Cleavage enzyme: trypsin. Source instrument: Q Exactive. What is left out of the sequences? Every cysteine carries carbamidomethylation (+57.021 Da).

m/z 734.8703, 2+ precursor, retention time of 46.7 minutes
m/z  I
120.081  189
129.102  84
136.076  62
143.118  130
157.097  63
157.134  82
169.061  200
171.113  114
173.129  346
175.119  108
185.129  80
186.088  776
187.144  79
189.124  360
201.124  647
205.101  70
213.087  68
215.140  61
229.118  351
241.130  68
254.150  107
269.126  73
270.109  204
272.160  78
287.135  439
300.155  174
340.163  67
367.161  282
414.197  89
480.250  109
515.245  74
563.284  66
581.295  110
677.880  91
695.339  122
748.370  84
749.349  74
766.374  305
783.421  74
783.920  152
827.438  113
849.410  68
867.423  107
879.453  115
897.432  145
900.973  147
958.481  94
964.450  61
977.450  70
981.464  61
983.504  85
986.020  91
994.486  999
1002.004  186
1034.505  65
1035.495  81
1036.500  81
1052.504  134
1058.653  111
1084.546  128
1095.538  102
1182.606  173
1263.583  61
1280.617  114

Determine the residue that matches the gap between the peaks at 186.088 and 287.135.
The spacing comes out at 101.047. That corresponds to threonine (T), residue mass 101.048.

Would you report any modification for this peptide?
The answer is no.

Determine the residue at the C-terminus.
Glycine, written G.

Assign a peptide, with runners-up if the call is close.
1) GQTPPGDLTNALDLG - secure

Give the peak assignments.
[(169.061, "b2-NH3"), (171.113, "y2-H2O"), (186.088, "b2"), (189.124, "y2"), (269.126, "b3-H2O"), (270.109, "b3-NH3"), (287.135, "b3"), (300.155, "internal-ALD"), (367.161, "b4-NH3"), (414.197, "internal-NALD"), (480.250, "internal-PPGDL"), (581.295, "internal-PPGDLT"), (748.370, "b8-H2O"), (749.349, "b8-NH3"), (766.374, "b8"), (849.410, "b9-H2O"), (867.423, "b9"), (981.464, "b10"), (1052.504, "b11"), (1182.606, "y12"), (1263.583, "b13-NH3"), (1280.617, "b13")]

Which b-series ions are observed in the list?
b2, b3, b8, b9, b10, b11 and b13.

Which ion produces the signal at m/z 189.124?
It is y2 at m/z 189.124: the last 2 residues (LG), charge 1+.

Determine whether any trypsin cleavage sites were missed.
It has none.